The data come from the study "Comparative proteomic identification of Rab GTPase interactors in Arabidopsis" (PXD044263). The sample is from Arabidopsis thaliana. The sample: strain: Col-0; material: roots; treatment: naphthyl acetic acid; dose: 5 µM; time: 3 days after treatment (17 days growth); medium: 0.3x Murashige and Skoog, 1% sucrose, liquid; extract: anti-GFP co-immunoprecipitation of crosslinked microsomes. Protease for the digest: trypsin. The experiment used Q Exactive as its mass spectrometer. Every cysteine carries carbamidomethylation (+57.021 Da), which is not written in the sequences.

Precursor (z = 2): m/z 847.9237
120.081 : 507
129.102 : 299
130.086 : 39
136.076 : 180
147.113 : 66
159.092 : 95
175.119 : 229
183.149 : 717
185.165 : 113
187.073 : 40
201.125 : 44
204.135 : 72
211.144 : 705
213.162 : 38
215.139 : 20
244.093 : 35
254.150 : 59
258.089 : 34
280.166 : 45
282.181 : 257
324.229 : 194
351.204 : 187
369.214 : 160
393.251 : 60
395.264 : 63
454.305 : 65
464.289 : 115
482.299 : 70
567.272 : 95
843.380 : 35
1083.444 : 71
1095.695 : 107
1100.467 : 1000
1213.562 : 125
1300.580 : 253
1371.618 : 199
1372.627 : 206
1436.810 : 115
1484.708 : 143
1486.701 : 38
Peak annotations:
F immonium	120.08
y1	175.12
a2	183.15
SL internal	201.13
b2	211.14
EN internal	244.09
PC internal	258.09
PLA internal	282.18
b3	324.23
PLAS internal	369.21
b4	395.26
a5	454.31
b5-H2O	464.29
b5	482.30
y4	567.27
y6	843.38
y8-NH3	1083.44
y8	1100.47
y9	1213.56
y10	1300.58
y11	1371.62
y11 isotope	1372.63
y12	1484.71
Peptide call: LPLASLPCFENMFR [99%]
Modifications: only the fixed ones
Precursor mass error: +0.5 ppm
Intensity explained: 77%
Neutral mass: 1693.833 Da